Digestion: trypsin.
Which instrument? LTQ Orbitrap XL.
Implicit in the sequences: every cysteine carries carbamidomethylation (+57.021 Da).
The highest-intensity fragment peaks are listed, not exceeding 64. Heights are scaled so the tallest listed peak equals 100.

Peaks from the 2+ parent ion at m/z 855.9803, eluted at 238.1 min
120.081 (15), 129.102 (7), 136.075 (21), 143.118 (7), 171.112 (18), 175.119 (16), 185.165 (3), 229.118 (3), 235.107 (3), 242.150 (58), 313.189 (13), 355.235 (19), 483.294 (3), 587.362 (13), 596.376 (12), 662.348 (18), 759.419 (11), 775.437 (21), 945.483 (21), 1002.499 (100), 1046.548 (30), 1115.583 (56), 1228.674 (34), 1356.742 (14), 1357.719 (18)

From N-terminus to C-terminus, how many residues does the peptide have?
Length: 16 residues.

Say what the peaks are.
175.119  y1+ +R
587.362  y4+ +WLL
759.419  y6+ +GD
945.483  y8+ +GE
1002.499  y9+ +G
1115.583  y10+ +L
1228.674  y11+ +L
1356.742  y12+ +Q
171.112  b2+ +AV
242.150  b3+ +A
355.235  b4+ +L
483.294  b5+ +Q
596.376  b6+ +L
143.118  a2+
313.189  internal-ALQ

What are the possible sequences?
1) AVALQLLGGEGDWLLR (confidence 0.99)